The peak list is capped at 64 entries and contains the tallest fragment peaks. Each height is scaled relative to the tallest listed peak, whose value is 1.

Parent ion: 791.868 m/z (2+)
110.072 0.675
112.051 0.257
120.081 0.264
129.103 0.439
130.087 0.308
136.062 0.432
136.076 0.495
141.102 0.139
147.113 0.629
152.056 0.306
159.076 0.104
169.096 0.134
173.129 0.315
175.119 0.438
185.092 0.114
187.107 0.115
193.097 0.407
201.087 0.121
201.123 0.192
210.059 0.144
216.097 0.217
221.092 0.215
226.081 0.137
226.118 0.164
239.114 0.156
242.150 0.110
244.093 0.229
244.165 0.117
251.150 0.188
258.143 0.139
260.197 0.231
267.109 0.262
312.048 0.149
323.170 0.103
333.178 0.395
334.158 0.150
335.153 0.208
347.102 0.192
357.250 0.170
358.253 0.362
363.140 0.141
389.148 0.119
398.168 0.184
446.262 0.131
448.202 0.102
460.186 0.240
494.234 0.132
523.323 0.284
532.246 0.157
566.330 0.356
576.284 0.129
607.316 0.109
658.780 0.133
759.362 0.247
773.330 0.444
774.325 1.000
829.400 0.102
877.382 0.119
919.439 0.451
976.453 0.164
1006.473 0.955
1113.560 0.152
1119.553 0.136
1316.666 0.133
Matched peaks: 175.119: y1 +R; 919.439: y9; 1006.473: y10 +S; 1119.553: y11 +L; 221.092: b2 +GY; 193.097: a2; 216.097: internal SGA; 242.150: internal AAV; 258.143: internal LSG; 136.076: immonium Y
Sequence: GYENLSGASQAAVC(+57.02)R
Match confidence: near certain, 99%
Formula: C64H103N21O24S
Theoretical neutral mass: 1581.7206 Da
Share of listed intensity explained: 22%
Organism: Caenorhabditis elegans
Neutral mass: 1581.721 Da
Likely interfering peptide: HENLIVSGGDDGELK (2+, m/z 791.89): 147.113: y1; 260.197: y2; 267.109: b2; 446.262: y4; 494.234: b4; 607.316: b5; 877.382: y9; 976.453: y10; 1316.666: y13

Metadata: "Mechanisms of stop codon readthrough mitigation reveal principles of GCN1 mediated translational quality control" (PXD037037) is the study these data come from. Organisms in this study: Caenorhabditis elegans and Homo sapiens. Digestion: trypsin. Spectra were acquired by HCD fragmentation; the instrument was Q Exactive HF.